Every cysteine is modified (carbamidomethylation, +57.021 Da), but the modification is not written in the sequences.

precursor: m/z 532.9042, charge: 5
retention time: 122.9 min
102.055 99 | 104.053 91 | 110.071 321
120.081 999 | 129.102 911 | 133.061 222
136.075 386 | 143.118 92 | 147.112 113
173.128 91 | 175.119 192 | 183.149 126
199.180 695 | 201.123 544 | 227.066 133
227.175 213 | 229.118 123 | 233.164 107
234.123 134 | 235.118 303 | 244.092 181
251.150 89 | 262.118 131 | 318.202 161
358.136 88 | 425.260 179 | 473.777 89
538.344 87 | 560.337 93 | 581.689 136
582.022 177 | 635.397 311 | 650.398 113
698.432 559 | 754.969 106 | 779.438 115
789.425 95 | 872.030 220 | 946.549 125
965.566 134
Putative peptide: ILDQNFGEPHIPSRLPPLPLHIR with an M+1 precursor, probability 90%
Chemical formula: C123H195N35O31 | Monoisotopic mass: 2658.4758 Da | Cleavages seen: 8 of 22 | Organism: Homo sapiens | Order taken from the database: D3-E8, P9-H10, P12-L18, H21-I22
Peak identities: {"E immonium": 102.06, "H immonium": 110.07, "F immonium": 120.08, "y1": 175.12, "a2": 199.18, "LD-CO internal": 201.12, "b2": 227.18, "LD internal": 229.12, "NF-CO internal": 234.12, "PH internal": 235.12, "DQ internal": 244.09, "HI internal": 251.15, "NF internal": 262.12, "y5++": 318.20, "DQN internal": 358.14, "y3": 425.26, "y4": 538.34, "y15+++": 581.69, "y15+++ isotope": 582.02, "y5": 635.40, "y12++": 698.43, "y13++": 754.97, "y15++": 872.03}

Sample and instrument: The biological material was derived from Homo sapiens. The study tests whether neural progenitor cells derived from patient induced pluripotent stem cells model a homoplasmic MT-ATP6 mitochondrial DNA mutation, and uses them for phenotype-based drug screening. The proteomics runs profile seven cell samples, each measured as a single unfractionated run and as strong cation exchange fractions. Protein cleavage by trypsin. Fragmentation | HCD.